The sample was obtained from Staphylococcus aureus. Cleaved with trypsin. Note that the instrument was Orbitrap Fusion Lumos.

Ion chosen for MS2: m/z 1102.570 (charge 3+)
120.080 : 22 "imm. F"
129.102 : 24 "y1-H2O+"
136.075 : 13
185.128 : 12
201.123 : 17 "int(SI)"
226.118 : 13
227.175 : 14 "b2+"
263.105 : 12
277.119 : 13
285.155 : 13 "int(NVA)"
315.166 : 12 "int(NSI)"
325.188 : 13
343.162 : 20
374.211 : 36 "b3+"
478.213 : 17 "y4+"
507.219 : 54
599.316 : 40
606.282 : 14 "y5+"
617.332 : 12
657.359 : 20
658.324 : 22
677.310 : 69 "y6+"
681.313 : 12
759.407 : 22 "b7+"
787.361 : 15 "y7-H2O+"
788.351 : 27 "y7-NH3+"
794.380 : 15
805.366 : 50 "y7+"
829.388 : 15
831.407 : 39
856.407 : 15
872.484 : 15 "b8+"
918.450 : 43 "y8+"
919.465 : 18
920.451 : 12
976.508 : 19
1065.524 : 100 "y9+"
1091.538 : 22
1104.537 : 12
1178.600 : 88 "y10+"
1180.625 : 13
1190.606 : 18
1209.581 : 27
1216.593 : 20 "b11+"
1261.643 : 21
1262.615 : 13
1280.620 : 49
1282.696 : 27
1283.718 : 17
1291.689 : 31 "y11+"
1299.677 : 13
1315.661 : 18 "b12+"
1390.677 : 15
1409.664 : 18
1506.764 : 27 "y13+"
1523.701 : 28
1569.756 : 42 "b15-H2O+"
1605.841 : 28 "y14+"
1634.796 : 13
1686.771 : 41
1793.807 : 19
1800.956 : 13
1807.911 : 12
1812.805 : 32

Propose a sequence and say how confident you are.
- IIM[Oxidation]LGSQIDDNVANSIVSQLLFLQAQDSEK (0.99)

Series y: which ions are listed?
y4, y5, y6, y7, y8, y9, y10, y11, y13 and y14.

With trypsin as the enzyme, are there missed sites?
No, none.

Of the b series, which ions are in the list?
b2, b3, b7, b8, b11 and b12.